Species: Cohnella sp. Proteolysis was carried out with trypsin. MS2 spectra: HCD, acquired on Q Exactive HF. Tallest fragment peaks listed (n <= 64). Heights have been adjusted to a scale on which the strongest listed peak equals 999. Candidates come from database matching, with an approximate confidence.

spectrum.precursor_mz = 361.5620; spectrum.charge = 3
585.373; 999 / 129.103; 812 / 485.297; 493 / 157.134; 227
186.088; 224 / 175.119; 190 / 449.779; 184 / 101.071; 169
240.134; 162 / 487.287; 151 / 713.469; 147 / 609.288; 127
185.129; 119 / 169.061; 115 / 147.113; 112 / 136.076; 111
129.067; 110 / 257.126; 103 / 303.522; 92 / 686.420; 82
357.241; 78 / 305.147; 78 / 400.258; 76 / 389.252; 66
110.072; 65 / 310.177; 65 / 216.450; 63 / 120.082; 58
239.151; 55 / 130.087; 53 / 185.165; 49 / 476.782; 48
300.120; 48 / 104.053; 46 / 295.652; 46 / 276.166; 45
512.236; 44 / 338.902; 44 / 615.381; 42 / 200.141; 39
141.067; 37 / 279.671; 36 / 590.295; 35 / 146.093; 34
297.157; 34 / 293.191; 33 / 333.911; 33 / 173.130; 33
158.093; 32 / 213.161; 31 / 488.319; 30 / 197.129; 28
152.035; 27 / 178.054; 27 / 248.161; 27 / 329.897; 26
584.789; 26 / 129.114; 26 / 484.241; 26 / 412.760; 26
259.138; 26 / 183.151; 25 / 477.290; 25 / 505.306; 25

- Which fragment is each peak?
  101.07 Q immonium | 129.07 int AG | 129.11 R immonium | 157.13 a2 | 158.09 y1-NH3 | 175.12 y1 | 185.13 b2 | 185.17 int VI-CO | 186.09 int GQ | 197.13 int PV | 213.16 int VI | 257.13 int AGQ | 259.14 y2-NH3 | 276.17 y2 | 293.19 y5^2+ | 357.24 y6^2+ | 389.25 y3 | 449.78 y8^2+ | 476.78 y9-NH3^2+ | 485.30 y9^2+ | 488.32 y4 | 585.37 y5 | 713.47 y6

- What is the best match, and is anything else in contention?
  IAGQKPVITR
Certainty: firm, 99%
Other contenders: none

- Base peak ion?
  That's y5 at m/z 585.373, in other words the last 5 residues (PVITR), charge 1+.